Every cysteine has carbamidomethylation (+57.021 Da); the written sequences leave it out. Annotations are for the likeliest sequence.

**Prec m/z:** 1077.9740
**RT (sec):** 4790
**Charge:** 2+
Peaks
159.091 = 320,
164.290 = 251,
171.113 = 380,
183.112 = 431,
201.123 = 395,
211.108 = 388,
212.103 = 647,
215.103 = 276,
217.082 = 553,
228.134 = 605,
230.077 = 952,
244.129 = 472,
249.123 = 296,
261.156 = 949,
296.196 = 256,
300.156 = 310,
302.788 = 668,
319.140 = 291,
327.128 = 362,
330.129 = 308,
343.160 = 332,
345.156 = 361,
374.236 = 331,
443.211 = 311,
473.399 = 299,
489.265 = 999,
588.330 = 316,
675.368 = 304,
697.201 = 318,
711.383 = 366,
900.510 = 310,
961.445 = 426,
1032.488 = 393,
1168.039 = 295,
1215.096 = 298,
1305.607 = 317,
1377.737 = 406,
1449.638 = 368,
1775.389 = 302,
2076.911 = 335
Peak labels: 261.156: y2 +NK, 374.236: y3 +L, 489.265: y4 +D, 588.330: y5 +V, 961.445: y8 +EED, 1032.488: y9 +A, 1305.607: y11 +SW, 1449.638: y13 +GS, 228.134: b2 +LN, 343.160: b3 +D, 244.129: y2-NH3, 211.108: b2-NH3, 330.129: internal AEE, 345.156: internal SWA, 443.211: internal DVDL, 159.091: immonium W
Ranked matches: {"LNDDTFGSSWAEEDVDLNK": "99%"}
PTMs: none
Matched intensity: 44%
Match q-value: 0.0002
Organism: Saccharomyces cerevisiae
Observed mass: 2153.933 Da
Cleavage: one end was not made by the enzyme
Order not fixed by the main ion series: L1-N2, D4-F6, G7-S8, S9-W10, E12-D14, N18-K19

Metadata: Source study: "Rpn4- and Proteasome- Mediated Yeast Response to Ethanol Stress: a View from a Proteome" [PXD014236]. Taxonomy: Saccharomyces cerevisiae. Baker's yeast strains (wild type, RPN4 deletion, and reduced-proteasome PRE1 promoter mutant) were exposed briefly to ethanol. The proteomes were compared to see how the ubiquitin-proteasome system and Rpn4 shape the ethanol stress response. Sample conditions: medium: YPD. Proteins were cut into peptides with trypsin. Run on Q Exactive HF.